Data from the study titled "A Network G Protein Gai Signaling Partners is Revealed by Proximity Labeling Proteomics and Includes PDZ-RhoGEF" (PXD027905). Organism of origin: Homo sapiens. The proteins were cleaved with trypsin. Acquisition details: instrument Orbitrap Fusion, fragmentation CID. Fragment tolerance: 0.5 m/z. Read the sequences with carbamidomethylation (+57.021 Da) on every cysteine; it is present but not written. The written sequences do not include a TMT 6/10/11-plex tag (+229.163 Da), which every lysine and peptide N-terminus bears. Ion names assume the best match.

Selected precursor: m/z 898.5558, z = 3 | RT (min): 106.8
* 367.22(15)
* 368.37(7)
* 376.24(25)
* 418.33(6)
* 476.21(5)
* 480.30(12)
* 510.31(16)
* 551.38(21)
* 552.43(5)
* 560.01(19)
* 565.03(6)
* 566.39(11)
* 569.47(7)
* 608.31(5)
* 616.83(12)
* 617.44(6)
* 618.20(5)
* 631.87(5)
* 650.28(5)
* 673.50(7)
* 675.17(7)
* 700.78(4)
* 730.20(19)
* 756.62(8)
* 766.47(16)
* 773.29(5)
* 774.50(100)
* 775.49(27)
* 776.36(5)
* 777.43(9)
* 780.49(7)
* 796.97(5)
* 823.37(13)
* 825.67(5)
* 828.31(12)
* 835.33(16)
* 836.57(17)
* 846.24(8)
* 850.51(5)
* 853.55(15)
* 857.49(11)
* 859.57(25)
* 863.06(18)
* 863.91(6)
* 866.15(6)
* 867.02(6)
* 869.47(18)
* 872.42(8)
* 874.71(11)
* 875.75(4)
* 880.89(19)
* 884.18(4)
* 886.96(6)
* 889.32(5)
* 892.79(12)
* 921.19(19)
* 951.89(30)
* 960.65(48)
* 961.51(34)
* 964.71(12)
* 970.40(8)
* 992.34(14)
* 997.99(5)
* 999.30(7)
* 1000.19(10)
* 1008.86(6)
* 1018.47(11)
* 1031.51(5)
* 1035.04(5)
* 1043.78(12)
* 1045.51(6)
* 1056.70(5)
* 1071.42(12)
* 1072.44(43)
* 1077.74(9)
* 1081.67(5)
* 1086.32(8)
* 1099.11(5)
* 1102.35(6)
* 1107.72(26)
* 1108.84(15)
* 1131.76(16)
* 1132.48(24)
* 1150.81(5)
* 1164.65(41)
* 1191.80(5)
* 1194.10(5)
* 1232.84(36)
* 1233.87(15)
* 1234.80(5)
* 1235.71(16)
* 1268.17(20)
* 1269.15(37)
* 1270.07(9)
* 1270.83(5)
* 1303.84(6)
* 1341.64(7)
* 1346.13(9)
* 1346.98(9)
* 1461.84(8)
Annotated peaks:
- y1+, 376.24
- y5+, 774.50
- y6+, 1131.76
- y6++, 566.39
- y7+, 1232.84
- y9++, 730.20
- y13++, 921.19
- y14++, 964.71
- y16++, 1043.78
- y17++, 1072.44
- y18++, 1107.72
- y19++, 1164.65
- b1+, 367.22
- b2+, 480.30
- b3+, 551.38
- b4+, 608.31
- b6+, 766.47
- b7+, 853.55
- b11+, 1235.71
- b13+, 1461.84
- b15++, 960.65
- b10-H2O++, 560.01
- y15++ or b16-H2O++, 1000.19
- prec-H2O+++, 892.79
- b3+ iso1, 552.43
- y5+ iso1, 775.49
- y7+ iso1, 1233.87
Interpretation: HLAGSASPSVVLITKPTTVK
Confidence: 99%
Elemental formula: C114[13C]12H216N27[15N]3O33
Monoisotopic mass: 2692.6460 Da
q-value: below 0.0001
Protein: C2 domain-containing protein 2 (C2CD2, Q9Y426)
Observed mass: 2692.646 Da
Stretches of unproven order: S5-A6, P8-V11, P16-V19